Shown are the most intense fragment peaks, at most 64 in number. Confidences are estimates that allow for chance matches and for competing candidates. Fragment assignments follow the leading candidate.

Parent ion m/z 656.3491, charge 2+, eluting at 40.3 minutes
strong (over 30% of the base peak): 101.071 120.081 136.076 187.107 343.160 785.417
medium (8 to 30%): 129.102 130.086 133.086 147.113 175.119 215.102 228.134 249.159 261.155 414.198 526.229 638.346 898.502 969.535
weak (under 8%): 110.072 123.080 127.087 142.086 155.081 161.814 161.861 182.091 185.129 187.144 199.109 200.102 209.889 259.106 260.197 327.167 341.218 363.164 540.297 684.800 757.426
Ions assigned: a2 187.11, immonium Q 101.07, immonium F 120.08, immonium Y 136.08, b3 343.16, y6 785.42, b2 215.10, y1-H2O 129.10, y1 147.11, y5 638.35, y1-NH3 130.09, b4 414.20, y7 898.50, y8 969.54, internal VQ 228.13, internal FSQY 526.23, internal QA 200.10, internal AI 185.13, y2 260.20, y9-H2O 2+ 540.30, internal FSQ 363.16
Proposed sequence: DVQAIFSQYLK
Posterior probability: 99%
Modifications: none
Formula: C61H94N14O18
Bond coverage: 7 of 10
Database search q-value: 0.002
Protein's organism: Saccharomyces cerevisiae
Neutral mass: 1310.684 Da

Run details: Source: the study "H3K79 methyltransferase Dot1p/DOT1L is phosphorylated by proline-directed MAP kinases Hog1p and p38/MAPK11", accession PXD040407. The sample under study is from Saccharomyces cerevisiae. Digestion enzyme: trypsin. Instrument of acquisition: Q Exactive HF.